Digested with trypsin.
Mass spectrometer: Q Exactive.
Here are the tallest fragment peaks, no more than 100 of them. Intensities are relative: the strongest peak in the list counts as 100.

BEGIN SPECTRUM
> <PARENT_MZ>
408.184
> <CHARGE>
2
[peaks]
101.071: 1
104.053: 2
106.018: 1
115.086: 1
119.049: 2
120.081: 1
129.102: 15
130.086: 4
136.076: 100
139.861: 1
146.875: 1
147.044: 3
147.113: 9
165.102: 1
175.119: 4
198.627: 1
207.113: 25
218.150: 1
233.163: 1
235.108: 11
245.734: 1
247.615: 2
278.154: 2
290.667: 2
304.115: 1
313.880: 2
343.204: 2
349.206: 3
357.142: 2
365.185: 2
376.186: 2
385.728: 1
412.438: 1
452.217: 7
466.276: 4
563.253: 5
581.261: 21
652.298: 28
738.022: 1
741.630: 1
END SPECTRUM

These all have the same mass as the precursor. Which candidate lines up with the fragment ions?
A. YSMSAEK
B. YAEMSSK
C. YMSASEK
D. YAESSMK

Final answer: D, YAESSMK.

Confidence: 0.99
Explained peaks: 104.053 imm. M, 129.102 y1-H2O, 130.086 y1-NH3, 136.076 imm. Y, 147.113 y1, 207.113 a2, 235.108 b2, 278.154 y2, 304.115 ESS internal, 365.185 y3, 452.217 y4, 563.253 y5-H2O, 581.261 y5, 652.298 y6